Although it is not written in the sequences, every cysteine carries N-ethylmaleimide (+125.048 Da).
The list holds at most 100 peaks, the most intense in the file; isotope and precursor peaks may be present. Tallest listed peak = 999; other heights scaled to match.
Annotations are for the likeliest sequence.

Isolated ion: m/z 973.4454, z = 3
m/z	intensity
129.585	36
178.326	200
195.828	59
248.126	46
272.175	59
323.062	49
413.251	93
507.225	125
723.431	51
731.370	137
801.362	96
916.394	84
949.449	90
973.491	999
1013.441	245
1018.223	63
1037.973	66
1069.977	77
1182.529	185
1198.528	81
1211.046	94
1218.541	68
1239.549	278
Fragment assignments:
y2: 272.175
y7: 801.362
y8: 916.394
y9: 1013.441
y9²⁺: 507.225
y12: 1198.528
y22²⁺: 1069.977
y25²⁺: 1182.529
y26²⁺: 1211.046
y27²⁺: 1239.549
y9-CH4SO: 949.449
y22-CH4SO²⁺: 1037.973
Top hit: LGGGGVGGPGASPSGFGGFGFGGAPN[Deamidated]GTM[Oxidation]HSPR
Confidence: fair, 70%
Close rivals: LGGGGVGGPGASPSGFGGFGFGGAPN[Deamidated]GTMH[Oxidation]SPR - speculative, 15%
Observed mass: 2917.314 Da

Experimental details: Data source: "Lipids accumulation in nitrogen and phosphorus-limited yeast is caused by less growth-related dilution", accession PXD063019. Organisms in this study: Yarrowia lipolytica and Rhodotorula toruloides. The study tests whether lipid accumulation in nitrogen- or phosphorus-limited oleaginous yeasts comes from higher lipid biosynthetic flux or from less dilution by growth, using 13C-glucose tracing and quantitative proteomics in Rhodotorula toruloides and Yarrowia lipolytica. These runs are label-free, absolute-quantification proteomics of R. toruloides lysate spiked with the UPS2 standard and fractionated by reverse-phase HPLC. Sample conditions: strain: IFO0880; material: cells; method: label-free data-dependent acquisition, Orbitrap Fusion Lumos. Cleavage enzyme: trypsin. The experiment used HCD for fragmentation.